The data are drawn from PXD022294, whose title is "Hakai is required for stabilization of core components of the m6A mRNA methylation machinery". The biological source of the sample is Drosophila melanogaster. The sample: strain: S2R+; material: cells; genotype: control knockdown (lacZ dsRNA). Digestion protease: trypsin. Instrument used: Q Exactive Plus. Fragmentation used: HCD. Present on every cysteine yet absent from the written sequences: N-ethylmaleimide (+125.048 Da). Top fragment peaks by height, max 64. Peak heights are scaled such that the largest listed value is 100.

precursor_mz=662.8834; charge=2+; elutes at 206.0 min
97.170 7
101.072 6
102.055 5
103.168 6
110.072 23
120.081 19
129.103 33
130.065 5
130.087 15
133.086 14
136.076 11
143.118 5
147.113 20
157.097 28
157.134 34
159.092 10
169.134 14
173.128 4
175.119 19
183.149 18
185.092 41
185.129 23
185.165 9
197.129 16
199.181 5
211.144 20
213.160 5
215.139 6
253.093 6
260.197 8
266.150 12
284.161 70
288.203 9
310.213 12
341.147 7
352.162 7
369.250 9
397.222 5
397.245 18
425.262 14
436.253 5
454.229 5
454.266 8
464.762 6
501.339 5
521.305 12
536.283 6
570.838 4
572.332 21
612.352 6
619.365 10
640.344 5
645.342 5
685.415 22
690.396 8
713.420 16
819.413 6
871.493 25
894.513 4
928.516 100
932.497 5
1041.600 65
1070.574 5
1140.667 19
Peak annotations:
- 110.072: imm(H)
- 120.081: imm(F)
- 157.097: a2
- 159.092: imm(W)
- 169.134: int PV-CO
- 175.119: y1
- 185.092: b2
- 185.165: int VL-CO
- 197.129: int PV
- 213.160: int VL
- 266.150: b3-H2O
- 284.161: b3
- 288.203: y2
- 310.213: int PVL
- 369.250: a4
- 397.245: b4
- 425.262: y3
- 436.253: y6++
- 454.266: b5
- 464.762: y7++
- 521.305: y8++
- 570.838: y9++
- 572.332: y4
- 612.352: a6
- 619.365: y10++
- 640.344: b6
- 685.415: y5
- 871.493: y6
- 928.516: y7
- 1041.600: y8
- 1140.667: y9
First choice: SPVLGWLFHIR (confidence 0.90)
Modified residues: none | Precursor mass error: +5.3 ppm | Share of listed intensity explained: 65% | Bonds covered: 10 of 10 | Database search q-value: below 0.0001 | Residues whose order the peaks leave open: none